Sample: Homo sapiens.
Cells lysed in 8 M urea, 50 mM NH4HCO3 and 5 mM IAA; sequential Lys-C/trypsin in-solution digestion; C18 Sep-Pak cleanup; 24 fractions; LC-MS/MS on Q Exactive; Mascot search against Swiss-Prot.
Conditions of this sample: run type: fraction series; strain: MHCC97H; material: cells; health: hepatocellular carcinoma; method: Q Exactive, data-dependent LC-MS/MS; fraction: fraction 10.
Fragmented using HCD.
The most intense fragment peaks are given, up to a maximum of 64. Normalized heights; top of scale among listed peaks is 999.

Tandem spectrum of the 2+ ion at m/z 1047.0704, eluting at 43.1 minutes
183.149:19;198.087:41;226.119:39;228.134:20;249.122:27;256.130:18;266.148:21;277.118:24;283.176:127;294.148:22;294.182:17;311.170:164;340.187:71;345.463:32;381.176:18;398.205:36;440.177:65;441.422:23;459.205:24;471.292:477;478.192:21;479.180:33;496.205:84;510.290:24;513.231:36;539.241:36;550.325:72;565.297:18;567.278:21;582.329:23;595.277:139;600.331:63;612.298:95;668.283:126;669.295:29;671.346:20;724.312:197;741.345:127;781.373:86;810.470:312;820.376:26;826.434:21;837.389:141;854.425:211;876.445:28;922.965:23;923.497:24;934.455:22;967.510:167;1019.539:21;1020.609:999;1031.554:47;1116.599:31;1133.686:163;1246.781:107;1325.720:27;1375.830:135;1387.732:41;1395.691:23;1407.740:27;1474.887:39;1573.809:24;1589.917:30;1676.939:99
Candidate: [+42.0106]-M[+15.9949]NLSDVELIPLPLEPQVK
Estimated probability: 90%
Share of listed intensity explained: 50%
Organism: Homo sapiens
Marked peaks:
471.292  y4
600.331  y5
810.470  y7
1020.609  y9
1133.686  y10
1246.781  y11
1375.830  y12
1474.887  y13
1589.917  y14
1676.939  y15
582.329  y5-H2O
226.119  internal-PQ
228.134  internal-NL
340.187  internal-PLE
550.325  internal-PLPLE
565.297  internal-PLEPQ